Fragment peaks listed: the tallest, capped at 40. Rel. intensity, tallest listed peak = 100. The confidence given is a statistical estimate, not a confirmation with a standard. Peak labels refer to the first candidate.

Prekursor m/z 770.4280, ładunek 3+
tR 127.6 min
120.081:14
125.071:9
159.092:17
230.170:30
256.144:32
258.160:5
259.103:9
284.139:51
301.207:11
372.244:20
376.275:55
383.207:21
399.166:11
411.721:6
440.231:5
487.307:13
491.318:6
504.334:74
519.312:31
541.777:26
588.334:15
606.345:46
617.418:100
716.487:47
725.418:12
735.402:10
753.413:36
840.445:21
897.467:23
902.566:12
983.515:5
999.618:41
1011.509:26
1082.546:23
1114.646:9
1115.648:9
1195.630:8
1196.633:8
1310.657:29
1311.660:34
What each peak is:
376.275	y1+
504.334	y2+
617.418	y3+
716.487	y4+
902.566	y5+
999.618	y6+
1114.646	y7+
301.207	b1+
372.244	b2+
519.312	b3+
606.345	b4+
753.413	b5+
840.445	b6+
897.467	b7+
1011.509	b8+
1082.546	b9+
1195.630	b10+
1310.657	b11+
487.307	y2-NH3+
588.334	b4-H2O+
735.402	b5-H2O+
491.318	a3+
725.418	a5+
983.515	a8+
256.144	internal PW-CO
259.103	internal SGN
284.139	internal PW
383.207	internal PWV
399.166	internal DPW
120.081	immonium F
159.092	immonium W
230.170	whole tag
1115.648	y7+ M+1
1196.633	b10+ M+1
1311.660	b11+ M+1
Best hit: [TMT6plex]-AAFSFSGNALDPWVIQK[TMT6plex] [near certain, 99%]
Modifications: a TMT 6/10/11-plex tag on the N-terminus and a TMT 6/10/11-plex tag on K17
Elemental formula: C103[13C]8H167N23[15N]2O28
Calculated mass: 2308.2621 Da
Share of listed intensity explained: 95%
Cleavages seen: 16 of 16
Observed mass: 2308.262 Da

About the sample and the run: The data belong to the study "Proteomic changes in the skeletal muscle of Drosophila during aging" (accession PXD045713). The specimen is from Drosophila melanogaster. Experimental condition: run type: fraction series; strain: w1118; material: thorax (skeletal muscle), male; mixed conditions: age 1 week and 8 weeks; fraction: 12. Enzyme: trypsin. The fragmentation method was HCD, and the measurements were made on Orbitrap Fusion.